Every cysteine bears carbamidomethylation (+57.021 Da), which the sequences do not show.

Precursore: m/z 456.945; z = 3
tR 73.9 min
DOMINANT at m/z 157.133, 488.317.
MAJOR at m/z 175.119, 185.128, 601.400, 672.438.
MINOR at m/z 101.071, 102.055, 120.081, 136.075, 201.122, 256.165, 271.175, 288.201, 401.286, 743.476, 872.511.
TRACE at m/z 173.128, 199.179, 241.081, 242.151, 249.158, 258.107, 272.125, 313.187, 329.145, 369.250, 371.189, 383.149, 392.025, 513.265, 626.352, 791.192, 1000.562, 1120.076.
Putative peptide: ALALQEAALSLLR, 0.99
PTMs: none
Calculated mass: 1367.8136 Da
Intensity explained: 89%
Bond coverage: 11 of 12
Organism: Phaeodactylum tricornutum
Precursor neutral mass: 1367.813 Da
Peak identities: 101.07 (imm. Q), 102.06 (imm. E), 157.13 (a2), 173.13 (internal LS-CO), 175.12 (y1), 185.13 (b2), 201.12 (internal LS), 242.15 (internal LQ), 256.17 (b3), 258.11 (internal QE), 271.18 (y2-NH3), 272.13 (internal EAA), 288.20 (y2), 313.19 (internal ALQ), 329.15 (internal QEA), 369.25 (b4), 371.19 (internal LQE), 401.29 (y3), 488.32 (y4), 601.40 (y5), 626.35 (b6), 672.44 (y6), 743.48 (y7), 872.51 (y8), 1000.56 (y9)

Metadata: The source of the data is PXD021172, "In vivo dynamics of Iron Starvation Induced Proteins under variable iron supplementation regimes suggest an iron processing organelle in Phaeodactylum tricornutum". Species: Phaeodactylum tricornutum. The sample: material: cells. Proteolytic enzyme: trypsin. Acquired on Q Exactive Plus.